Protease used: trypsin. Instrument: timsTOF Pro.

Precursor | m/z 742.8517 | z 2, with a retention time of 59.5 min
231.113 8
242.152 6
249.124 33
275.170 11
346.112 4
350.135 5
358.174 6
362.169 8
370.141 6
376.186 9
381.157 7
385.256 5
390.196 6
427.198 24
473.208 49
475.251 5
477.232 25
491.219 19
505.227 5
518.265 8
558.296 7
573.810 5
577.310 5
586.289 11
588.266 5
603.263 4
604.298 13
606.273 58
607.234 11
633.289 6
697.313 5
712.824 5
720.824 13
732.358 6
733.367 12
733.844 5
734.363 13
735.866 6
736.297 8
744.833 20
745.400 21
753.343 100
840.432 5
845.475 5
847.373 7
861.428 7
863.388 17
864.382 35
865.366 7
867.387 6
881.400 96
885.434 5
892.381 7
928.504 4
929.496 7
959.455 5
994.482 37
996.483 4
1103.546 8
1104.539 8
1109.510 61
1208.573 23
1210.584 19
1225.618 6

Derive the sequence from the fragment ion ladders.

The neutral mass is 1483.689 Da for the 2+ precursor at m/z 742.8517.

y ions read from the C-terminal end; the starting point is water plus a proton (19.018):
y? 275.170: +256.152 = a gap that fits K + Q (order open)
y? 390.196: +115.026 = D
y? 477.232: +87.036 = S
y? 606.273: +129.041 = E
y? 753.343: +147.070 = F
y? 881.400: +128.057 = Q
y? 994.482: +113.082 = L/I
y? 1109.510: +115.028 = D
y? 1208.573: +99.063 = V
Spacing between the final y ion and MH+: 276.12 = a gap that fits E + F (order open)

b ladder, read from the N-terminal end, beginning with a proton (1.007):
b? 376.186: +375.179 = unidentified residues
b? 491.219: +115.033 = D
b? 604.298: +113.079 = L/I
b? 732.358: +128.060 = Q

Together the steps give [gap 276.12]VDLQFESD[gap 256.152], with each open stretch written as its mass. L = Leu or Ile.

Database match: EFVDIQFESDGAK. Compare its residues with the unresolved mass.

EF weighs 276.111, for the gap of 276.12.
GAK weighs 256.154, for the gap of 256.152.
Total: 1483.683 Da calculated, 1483.689 Da from the precursor.

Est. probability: 99%
Identified fragments: 249.124 a2; 275.170 y3; 358.174 b3-18; 362.169 FVD internal; 376.186 b3; 390.196 y4; 473.208 b4-18; 475.251 FVDI internal; 477.232 y5; 491.219 b4; 586.289 b5-18; 588.266 y6-18; 604.298 b5; 606.273 y6; 732.358 b6; 733.844 prec-18^2+; 753.343 y7; 863.388 y8-18; 864.382 y8-17; 881.400 y8; 994.482 y9; 1109.510 y10; 1208.573 y11